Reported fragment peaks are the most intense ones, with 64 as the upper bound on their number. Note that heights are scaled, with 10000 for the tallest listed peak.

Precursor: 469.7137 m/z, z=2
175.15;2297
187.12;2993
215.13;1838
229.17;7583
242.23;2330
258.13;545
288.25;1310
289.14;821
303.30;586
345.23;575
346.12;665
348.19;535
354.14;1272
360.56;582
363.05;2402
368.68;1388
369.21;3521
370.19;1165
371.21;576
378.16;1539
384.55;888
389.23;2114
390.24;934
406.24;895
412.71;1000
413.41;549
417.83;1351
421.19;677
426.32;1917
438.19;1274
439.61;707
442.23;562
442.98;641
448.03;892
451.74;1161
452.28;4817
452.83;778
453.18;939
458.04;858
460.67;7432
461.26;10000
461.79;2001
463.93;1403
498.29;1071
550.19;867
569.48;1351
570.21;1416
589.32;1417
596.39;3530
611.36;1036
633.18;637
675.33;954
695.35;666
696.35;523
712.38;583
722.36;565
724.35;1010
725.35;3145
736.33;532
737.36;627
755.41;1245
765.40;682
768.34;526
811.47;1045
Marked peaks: {"y_1 +R": 175.15, "y_2 +L": 288.25, "y_3 +T": 389.23, "y_5 +EA": 589.32, "y_6++ +M(ox)": 368.68, "y_7++ +D": 426.32, "b_5": 550.19, "y_4-H2O": 442.23, "b_6-H2O": 633.18, "parent-H2O++": 460.67}
Peptide call: SDM(ox)EATLR
Probability correct: 99%
Competing matches: none close
Mods: oxidation on M3 | Molecular formula: C36H63N11O16S | Calculated mass: 937.4175 Da | Intensity explained: 20% | Protein: Kinesin motor domain-containing protein (AB1Y20_009661, A0AB34K2N5) | Protein positions: 487-494 | Observed mass: 937.413 Da | Order not shown by the fragments: E4-A5

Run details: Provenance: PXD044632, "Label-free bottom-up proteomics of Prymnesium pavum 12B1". The biological source of the sample is Prymnesium parvum. Lyophilized cells lysed in urea/SDS buffer, sonicated, reduced (DTT), alkylated (IAA), trypsin digested; nanoLC C18 (150 mm) 183-min gradient, Orbitrap Fusion positive mode, data-dependent HCD with ion-trap MS2. Recorded for this sample: strain: 12B1; material: lyophilized cell pellet; extract: tryptic peptides (urea/SDS lysate). Proteolysis was carried out with trypsin. Instrument used: Orbitrap Fusion. Fragmentation used: CID. Fragments were measured at unit resolution, so match them within 0.5 m/z.